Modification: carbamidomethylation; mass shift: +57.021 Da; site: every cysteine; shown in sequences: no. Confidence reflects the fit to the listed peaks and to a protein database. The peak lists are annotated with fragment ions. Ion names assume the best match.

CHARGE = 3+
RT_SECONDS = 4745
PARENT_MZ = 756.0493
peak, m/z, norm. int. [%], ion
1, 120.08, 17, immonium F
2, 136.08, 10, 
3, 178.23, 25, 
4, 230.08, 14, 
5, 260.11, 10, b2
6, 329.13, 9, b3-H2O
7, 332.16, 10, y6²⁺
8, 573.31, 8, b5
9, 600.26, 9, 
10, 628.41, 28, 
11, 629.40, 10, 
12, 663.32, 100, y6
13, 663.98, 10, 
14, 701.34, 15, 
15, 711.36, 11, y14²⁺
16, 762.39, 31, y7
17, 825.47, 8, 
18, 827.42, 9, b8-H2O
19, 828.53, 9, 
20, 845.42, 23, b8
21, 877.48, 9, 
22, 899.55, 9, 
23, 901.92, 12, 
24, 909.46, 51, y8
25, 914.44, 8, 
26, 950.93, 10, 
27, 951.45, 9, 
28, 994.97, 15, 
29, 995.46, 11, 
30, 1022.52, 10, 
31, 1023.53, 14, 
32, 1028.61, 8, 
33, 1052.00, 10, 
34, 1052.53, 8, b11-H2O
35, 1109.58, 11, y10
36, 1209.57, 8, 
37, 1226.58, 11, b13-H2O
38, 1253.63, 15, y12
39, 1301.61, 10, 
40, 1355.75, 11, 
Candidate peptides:
1. MQSLLGSQPAGSSLFVPACTSK: 90%
PTMs: only the fixed ones
Elemental formula: C97H160N26O32S2
Error: +5.6 ppm
Explained intensity: 53%
Bonds covered: 8 of 21
Precursor neutral mass: 2265.126 Da
Order not fixed by the main ion series: M1-Q2, S3-L5, G6-Q8, P9-A10, G11-S12, S13-L14, P17-K22

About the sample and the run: Proteolysis was carried out with trypsin. Mass spectrometer Orbitrap Fusion Lumos, fragmentation HCD.